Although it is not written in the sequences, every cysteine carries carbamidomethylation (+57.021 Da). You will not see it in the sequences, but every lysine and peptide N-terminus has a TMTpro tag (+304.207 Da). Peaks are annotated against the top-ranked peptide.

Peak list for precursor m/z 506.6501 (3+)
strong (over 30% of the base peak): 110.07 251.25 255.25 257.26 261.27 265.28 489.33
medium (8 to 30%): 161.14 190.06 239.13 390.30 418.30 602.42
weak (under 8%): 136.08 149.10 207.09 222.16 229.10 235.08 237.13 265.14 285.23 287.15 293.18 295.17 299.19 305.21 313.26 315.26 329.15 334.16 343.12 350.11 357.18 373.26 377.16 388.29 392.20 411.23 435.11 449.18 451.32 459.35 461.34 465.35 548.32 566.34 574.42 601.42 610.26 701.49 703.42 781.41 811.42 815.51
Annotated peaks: Imm-H = 110.07, tag ion = 305.21, a(1)+ = 390.30, b(1)+ = 418.30, y(1)+ = 451.32, a(2)+ = 461.34, b(2)+ = 489.33, y(2)+ = 566.34, a(3)+ = 574.42, b(3)+ = 602.42, b(4)+ = 701.49
Candidates:
#1 IAIVNHDK (very high)
Modified residues: only the fixed ones; Calculated mass: 1516.9223 Da; Error: +4.1 ppm; Matched intensity: 22%; Bond coverage: 6 of 7; Observed mass: 1516.928 Da; Order taken from the database: N5-H6

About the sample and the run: Sample organism: Cricetulus griseus. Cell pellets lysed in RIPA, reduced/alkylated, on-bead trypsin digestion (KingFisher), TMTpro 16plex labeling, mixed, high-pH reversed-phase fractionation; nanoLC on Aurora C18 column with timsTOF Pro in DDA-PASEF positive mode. Recorded for this sample: run type: fraction series; strain: CHO-K1 GS; material: cells; extract: tryptic peptides, high pH reversed-phase fraction; fraction: fraction 3. Cleaved with trypsin. Measurements were performed with timsTOF Pro as the instrument.